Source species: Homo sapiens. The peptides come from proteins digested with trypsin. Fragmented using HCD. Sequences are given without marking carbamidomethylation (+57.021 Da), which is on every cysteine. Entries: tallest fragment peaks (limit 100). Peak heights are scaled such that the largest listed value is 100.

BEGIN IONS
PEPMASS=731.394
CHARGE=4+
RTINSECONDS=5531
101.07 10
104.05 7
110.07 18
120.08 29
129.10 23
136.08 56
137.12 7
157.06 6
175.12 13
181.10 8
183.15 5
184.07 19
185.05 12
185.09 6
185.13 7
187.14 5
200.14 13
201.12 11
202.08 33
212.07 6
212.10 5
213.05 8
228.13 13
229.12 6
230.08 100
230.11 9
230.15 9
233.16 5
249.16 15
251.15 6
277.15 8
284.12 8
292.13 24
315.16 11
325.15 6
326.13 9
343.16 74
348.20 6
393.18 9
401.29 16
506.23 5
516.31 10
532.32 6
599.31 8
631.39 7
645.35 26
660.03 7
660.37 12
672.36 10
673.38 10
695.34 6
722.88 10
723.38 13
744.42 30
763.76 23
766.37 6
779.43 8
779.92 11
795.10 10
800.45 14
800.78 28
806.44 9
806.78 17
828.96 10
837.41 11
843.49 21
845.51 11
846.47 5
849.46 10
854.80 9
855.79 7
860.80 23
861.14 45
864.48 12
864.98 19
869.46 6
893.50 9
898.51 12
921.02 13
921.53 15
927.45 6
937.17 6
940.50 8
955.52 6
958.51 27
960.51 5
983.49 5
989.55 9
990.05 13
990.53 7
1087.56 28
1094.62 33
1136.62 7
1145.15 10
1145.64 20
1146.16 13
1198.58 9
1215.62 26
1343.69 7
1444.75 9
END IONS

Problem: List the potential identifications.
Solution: NDLYQTPLHLAVITKQEDVVEDLLR (secure)

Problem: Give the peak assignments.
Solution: y1+ 175.12, y3+ 401.29, y4+ 516.31, y5+ 645.35, y6+ 744.42, y7+ 843.49, y8+ 958.51, y9+ 1087.56, y10+ 1215.62, y11++ 672.36, y12+ 1444.75, y12++ 722.88, y13++ 779.43, y14++ 828.96, y15++ 864.48, y16++ 921.02, y17++ 989.55, y17+++ 660.03, y19++ 1094.62, y20++ 1145.15, y20+++ 763.76, y21+++ 806.44, y22+++ 860.80, y23+++ 898.51, b2+ 230.08, b3+ 343.16, b4+ 506.23, y8-H2O+ 940.50, y10-NH3+ 1198.58, y10-H2O++ 599.31, y20-NH3++ 1136.62, b2-H2O+ 212.07, b2-NH3+ 213.05, b3-H2O+ 325.15, b3-NH3+ 326.13, b8-H2O+ 927.45, a2+ 202.08, a3+ 315.16, internal LA 185.13, internal DL-CO 201.12, internal DL 229.12, internal TK 230.15, internal LY-CO 249.16, internal LH 251.15, internal LY 277.15, internal YQ 292.13, internal PLH 348.20, internal YQT 393.18, internal PLHLAV 631.39, imm(Q) 101.07, imm(H) 110.07, imm(Y) 136.08, y17+++ isotope 660.37, y12++ isotope 723.38, y21+++ isotope 806.78, y22+++ isotope 861.14, y15++ isotope 864.98, y17++ isotope 990.05, y20++ isotope 1145.64

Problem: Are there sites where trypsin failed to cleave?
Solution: 1 found, after K15.

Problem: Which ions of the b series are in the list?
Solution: b2, b3 and b4.

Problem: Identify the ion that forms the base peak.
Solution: The annotation at m/z 230.08 is b2+, which stands for the first 2 residues (ND), charge 1+.